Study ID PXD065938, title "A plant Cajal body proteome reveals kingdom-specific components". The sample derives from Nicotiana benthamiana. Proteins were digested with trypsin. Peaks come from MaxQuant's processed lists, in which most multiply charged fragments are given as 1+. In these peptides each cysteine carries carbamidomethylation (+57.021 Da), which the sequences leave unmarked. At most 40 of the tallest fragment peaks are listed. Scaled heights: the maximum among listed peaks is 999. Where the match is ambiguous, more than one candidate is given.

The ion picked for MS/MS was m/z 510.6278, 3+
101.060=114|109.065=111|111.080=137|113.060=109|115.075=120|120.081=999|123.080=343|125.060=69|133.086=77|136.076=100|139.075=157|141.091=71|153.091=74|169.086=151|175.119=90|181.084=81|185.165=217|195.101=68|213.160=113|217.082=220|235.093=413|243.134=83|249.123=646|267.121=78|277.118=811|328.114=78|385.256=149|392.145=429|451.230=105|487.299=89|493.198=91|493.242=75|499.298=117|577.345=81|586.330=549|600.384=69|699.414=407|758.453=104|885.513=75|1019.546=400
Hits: {"LVVDAFSVLSNPLR": 0.99}
Monoisotopic mass: 1528.8613 Da; Precursor mass error: +0.2 ppm; Bonds covered: 7 of 13; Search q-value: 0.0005
Fragment matches:
120.081 immonium F
175.119 y(1)
185.165 a(2)
213.160 b(2)
385.256 y(3)
499.298 y(4)
586.330 y(5)
699.414 y(6)
885.513 y(8)